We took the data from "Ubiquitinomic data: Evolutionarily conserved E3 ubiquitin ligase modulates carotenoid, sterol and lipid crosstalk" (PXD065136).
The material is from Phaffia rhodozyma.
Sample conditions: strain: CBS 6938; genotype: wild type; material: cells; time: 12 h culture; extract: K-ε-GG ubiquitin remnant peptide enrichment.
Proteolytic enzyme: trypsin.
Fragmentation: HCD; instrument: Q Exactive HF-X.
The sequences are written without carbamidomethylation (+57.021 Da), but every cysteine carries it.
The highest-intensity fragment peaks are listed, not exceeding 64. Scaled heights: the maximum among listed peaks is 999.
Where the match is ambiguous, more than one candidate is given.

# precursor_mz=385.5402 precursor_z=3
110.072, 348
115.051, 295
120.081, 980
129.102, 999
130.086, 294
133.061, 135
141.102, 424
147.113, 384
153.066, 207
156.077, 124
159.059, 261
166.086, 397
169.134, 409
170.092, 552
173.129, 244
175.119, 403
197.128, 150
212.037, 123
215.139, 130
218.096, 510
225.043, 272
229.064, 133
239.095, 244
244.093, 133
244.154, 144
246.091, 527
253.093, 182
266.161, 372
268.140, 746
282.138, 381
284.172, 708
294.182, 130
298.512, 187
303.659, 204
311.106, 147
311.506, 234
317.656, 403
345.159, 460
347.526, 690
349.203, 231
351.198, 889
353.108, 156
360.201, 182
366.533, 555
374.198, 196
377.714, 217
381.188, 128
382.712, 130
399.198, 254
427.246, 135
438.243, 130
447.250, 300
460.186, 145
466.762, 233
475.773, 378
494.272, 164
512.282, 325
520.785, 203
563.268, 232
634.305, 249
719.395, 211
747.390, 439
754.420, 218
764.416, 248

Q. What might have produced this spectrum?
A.
* GDRPHALK[GG]F | 0.90

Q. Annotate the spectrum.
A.
* 110.072 = immonium H
* 120.081 = immonium F
* 156.077 = b3-H2O++
* 166.086 = y1
* 282.138 = b5++
* 317.656 = b6++
* 366.533 = y8+++
* 374.198 = b7++
* 563.268 = b5
* 634.305 = b6
* 719.395 = a7
* 747.390 = b7